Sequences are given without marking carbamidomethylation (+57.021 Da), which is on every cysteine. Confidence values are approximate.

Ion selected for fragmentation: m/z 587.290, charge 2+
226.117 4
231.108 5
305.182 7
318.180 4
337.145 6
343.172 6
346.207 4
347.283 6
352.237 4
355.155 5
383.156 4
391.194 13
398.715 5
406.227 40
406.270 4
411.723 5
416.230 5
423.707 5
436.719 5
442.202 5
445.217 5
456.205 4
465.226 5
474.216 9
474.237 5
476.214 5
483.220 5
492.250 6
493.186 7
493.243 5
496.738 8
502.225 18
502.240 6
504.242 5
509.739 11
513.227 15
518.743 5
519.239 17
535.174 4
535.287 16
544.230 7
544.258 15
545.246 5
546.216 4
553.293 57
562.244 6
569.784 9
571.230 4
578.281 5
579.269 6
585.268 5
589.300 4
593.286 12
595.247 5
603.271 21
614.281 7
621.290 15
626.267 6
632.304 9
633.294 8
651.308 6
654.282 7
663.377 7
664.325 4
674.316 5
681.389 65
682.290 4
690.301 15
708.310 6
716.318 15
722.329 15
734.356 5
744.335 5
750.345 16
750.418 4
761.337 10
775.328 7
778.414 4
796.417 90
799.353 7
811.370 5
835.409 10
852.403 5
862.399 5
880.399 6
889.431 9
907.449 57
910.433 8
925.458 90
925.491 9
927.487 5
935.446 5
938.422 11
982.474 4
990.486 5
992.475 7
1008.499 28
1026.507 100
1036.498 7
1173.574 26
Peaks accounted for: y3 (305.182) | y4 (406.227) | y5 (553.293) | y6 (681.389) | y7 (796.417) | y7^2 (398.715) | y8 (925.458) | y9 (1026.507) | b4 (493.186) | b5 (621.290) | y5-H2O (535.287) | y6-H2O (663.377) | y7-H2O (778.414) | y8-H2O (907.449) | y9-H2O (1008.499) | b5-H2O (603.271) | b6-H2O (750.345) | b8-H2O (938.422) | a5 (593.286) | p-H2O^2 (578.281) | p (1173.574) | internal DKF (391.194) | internal TEDK (474.216)
Top candidate: FTEDKFTSAK (high)
Mods: none
Formula: C53H80N12O18
Bonds covered: 7 of 9
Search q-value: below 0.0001
Precursor neutral mass: 1172.565 Da
Stretches of unproven order: S8-K10

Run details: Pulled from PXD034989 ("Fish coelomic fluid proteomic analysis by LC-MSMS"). Proteolysis: trypsin. The instrument used was timsTOF Pro.